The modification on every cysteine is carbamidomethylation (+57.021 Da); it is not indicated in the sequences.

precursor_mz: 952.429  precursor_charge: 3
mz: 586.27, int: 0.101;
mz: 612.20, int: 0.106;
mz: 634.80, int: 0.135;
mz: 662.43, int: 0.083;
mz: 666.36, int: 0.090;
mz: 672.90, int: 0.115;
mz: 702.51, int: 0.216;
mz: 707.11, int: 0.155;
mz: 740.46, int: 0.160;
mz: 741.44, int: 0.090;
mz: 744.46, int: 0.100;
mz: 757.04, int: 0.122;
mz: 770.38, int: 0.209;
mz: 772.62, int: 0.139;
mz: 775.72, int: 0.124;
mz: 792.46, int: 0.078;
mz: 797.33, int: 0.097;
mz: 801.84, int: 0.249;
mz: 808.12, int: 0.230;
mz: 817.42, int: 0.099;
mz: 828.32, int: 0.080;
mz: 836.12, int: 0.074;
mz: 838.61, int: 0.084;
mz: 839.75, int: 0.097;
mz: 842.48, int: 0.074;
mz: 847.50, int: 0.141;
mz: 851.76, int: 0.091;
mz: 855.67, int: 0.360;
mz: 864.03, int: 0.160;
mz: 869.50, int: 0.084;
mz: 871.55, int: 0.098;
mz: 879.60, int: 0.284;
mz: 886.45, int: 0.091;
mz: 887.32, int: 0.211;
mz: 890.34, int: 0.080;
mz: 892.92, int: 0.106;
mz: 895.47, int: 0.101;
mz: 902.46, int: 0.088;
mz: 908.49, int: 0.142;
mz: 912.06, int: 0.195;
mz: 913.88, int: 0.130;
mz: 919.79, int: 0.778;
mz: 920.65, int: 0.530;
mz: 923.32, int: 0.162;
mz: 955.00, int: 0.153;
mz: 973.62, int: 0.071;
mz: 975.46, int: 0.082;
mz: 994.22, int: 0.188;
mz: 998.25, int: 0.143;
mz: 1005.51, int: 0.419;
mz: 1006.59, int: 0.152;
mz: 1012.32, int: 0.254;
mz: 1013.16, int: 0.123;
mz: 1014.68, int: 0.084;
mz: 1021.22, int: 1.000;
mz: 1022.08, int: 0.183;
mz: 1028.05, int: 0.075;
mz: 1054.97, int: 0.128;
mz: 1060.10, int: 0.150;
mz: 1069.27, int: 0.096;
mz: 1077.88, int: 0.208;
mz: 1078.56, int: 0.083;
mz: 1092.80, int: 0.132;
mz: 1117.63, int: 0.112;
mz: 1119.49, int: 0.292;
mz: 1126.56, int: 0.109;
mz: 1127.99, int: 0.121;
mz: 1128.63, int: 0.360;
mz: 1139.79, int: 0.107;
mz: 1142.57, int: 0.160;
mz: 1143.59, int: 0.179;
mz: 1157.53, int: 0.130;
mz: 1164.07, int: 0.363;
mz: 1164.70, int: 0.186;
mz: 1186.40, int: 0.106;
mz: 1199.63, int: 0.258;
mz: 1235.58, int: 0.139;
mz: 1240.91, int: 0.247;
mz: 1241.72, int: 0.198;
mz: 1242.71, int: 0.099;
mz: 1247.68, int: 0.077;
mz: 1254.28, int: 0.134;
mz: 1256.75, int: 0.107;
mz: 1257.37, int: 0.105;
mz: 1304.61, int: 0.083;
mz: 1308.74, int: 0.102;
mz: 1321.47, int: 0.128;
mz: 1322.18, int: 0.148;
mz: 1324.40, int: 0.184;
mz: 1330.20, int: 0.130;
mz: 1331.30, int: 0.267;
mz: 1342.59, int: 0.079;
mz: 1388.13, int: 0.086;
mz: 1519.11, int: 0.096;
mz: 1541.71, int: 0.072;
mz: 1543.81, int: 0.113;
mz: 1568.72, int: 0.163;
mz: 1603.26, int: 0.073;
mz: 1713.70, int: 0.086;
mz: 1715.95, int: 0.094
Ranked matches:
1. VPFDAATLHTSTAMAAQHGMDDD[-18.0106]GTGQK	very low, 15%
2. VPFDAATLHTSTAMAAQHGMDD[-18.0106]DGTGQK	very low, 10%
3. VPFDAATLHTSTAMAAQHGMDDDGT[-18.0106]GQK	very low, 5%
4. VPFDAATLHTSTAMAAQHGMD[-18.0106]DDGTGQK	very low, 5%
5. other	medium, 65%
Positional isomers that this scan does not fully resolve.
Peaks accounted for under the best match:
y8	817.42
y10	1005.51
y11	1142.57
y14++	707.11
y15	1543.81
y15++	772.62
y16++	808.12
y17	1715.95
y20++	1021.22
y25++	1256.75
y26++	1330.20
y27+++	919.79
b25+++	842.48
y25-H2O++	1247.68
y7 or b7	702.51
b21++ or y21++	1077.88
y10 isotope	1006.59

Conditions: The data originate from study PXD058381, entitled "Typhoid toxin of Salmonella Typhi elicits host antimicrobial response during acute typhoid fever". This sample is of Homo sapiens origin. Conditions of this sample: material: blood plasma, immunodepleted of 14 abundant proteins. Digestion: trypsin. Data were collected with CID fragmentation on LTQ Orbitrap Elite. Fragment m/z values are accurate only to about 0.5.